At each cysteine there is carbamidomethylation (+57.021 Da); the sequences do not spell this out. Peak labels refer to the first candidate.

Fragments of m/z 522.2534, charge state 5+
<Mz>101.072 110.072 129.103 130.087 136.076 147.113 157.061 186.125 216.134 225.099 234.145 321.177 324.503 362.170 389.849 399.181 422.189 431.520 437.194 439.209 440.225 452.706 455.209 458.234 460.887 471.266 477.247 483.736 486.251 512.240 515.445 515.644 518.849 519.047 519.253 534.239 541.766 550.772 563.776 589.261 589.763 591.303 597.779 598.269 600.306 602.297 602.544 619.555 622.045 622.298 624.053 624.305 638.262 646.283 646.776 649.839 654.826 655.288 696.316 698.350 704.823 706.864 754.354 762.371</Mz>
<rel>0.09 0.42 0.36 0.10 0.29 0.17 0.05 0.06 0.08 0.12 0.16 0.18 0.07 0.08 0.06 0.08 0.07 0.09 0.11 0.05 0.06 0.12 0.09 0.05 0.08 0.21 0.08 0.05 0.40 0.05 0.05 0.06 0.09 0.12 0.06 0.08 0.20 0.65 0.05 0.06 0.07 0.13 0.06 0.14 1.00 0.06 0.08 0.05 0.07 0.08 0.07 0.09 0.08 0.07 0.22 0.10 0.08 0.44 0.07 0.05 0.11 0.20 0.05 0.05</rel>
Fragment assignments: 101.072 = immonium Q, 110.072 = immonium H, 129.103 = y_1-H2O+, 130.087 = y_1-NH3+, 136.076 = immonium Y, 147.113 = y_1+, 186.125 = internal-KG, 216.134 = y_2-H2O+, 225.099 = internal-SH, 234.145 = y_2+, 321.177 = y_3+, 324.503 = y_8+++, 399.181 = b_10+++, 437.194 = b_11+++, 440.225 = y_4-H2O+, 452.706 = b_8++, 458.234 = y_4+, 477.247 = y_8-H2O++, 486.251 = y_8++, 518.849 = parent-NH3^5, 519.047 = parent-NH3^5 isotope, 534.239 = b_9++, 541.766 = y_9-H2O++, 550.772 = y_9++, 589.261 = b_10-H2O++, 589.763 = b_10-H2O++ isotope, 591.303 = y_10-H2O++, 598.269 = b_10++, 600.306 = y_10++, 646.283 = b_11-H2O++, 646.776 = b_11-NH3++, 649.839 = y_11++, 655.288 = b_11++, 696.316 = b_12-NH3++, 698.350 = y_12-NH3++, 704.823 = b_12++, 706.864 = y_12++, 754.354 = b_13++, 762.371 = y_13-NH3++
Proposed sequence: N(+0.98)SHQNKGHYQNVVEVREEHSSK
P(correct): 50%
Alternatives: NSHQN(+0.98)KGHYQNVVEVREEHSSK [25%]; NSHQ(+0.98)NKGHYQNVVEVREEHSSK [20%]
Protein's organism: Homo sapiens
Measured neutral mass: 2606.231 Da

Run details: organism=Homo sapiens. The sample was digested using trypsin. Spectra were acquired by HCD fragmentation.